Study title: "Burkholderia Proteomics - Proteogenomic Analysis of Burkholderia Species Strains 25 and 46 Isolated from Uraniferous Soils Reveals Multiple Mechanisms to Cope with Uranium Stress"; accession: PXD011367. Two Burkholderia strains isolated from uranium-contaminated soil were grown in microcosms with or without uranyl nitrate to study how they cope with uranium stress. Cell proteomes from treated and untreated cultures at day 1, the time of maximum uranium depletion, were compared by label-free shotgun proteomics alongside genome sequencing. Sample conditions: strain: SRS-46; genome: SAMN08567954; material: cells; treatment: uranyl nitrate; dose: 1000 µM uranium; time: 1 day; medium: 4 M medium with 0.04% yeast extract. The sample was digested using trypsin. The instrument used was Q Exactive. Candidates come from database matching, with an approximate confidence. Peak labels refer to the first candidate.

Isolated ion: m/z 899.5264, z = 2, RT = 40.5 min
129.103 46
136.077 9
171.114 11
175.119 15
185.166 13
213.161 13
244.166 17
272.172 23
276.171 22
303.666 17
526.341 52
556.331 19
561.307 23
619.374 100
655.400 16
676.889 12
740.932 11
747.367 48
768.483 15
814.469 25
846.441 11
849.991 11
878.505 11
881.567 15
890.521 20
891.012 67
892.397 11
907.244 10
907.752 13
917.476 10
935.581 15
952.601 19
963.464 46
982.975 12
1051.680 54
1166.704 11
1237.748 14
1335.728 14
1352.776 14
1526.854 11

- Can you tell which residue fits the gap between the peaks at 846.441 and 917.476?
  Here the gap is 71.035, a match for alanine (A) with its residue mass of 71.037.

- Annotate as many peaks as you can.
  175.12 is y1 +R | 272.17 is y2 +P | 556.33 is y5 +GAR | 655.40 is y6 +V | 768.48 is y7 +L | 881.57 is y8 +L | 952.60 is y9 +A | 1051.68 is y10 +V | 526.34 is y10^2 | 1166.70 is y11 +D | 1237.75 is y12 +A | 619.37 is y12^2 | 1352.78 is y13 +D | 676.89 is y13^2 | 740.93 is y14^2 +K | 814.47 is y15^2 +F | 849.99 is y16^2 +A | 171.11 is b2 +VA | 561.31 is b5 +FKD | 747.37 is b7 +AD | 846.44 is b8 +V | 917.48 is b9 +A | 1526.85 is b15 | 935.58 is y9-NH3 | 1335.73 is y13-NH3 | 890.52 is p-H2O^2 | 891.01 is p-NH3^2 | 185.17 is internal-LV-CO | 213.16 is internal-LV | 276.17 is internal-FK

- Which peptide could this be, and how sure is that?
  VAFKDADVALLVGARPR
P(correct): 99%

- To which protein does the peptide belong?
  Malate dehydrogenase (mdh, A0A2S8IG79, Burkholderia cepacia), residues 77 to 93; the same sequence is also encoded elsewhere (other genes: 1).